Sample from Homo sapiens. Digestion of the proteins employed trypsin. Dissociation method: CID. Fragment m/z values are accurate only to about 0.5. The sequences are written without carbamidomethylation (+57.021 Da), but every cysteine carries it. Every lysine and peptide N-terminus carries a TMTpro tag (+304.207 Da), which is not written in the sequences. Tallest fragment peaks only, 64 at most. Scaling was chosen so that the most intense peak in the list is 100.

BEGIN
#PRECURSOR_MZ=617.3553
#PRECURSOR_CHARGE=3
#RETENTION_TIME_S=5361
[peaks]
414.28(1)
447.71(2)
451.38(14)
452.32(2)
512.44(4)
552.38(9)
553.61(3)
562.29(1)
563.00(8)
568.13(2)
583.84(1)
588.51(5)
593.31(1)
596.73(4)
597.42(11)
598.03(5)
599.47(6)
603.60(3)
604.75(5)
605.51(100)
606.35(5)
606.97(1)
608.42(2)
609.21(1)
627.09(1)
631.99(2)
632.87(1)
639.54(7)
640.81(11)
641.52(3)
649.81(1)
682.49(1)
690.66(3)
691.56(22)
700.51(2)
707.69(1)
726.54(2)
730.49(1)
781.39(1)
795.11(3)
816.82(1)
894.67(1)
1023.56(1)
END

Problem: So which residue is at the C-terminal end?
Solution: It is lysine (K).

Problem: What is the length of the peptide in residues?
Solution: 11 amino acid residues.

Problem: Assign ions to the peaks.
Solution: 451.38 (y1), 552.38 (y2), 639.54 (y3), 512.44 (b6^2), 563.00 (b7^2), 597.42 (b8-H2O^2), 640.81 (b9-H2O^2), 691.56 (b10-H2O^2 or y10-NH3^2)

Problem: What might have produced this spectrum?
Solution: FSEILETSSTK (confident, 99%)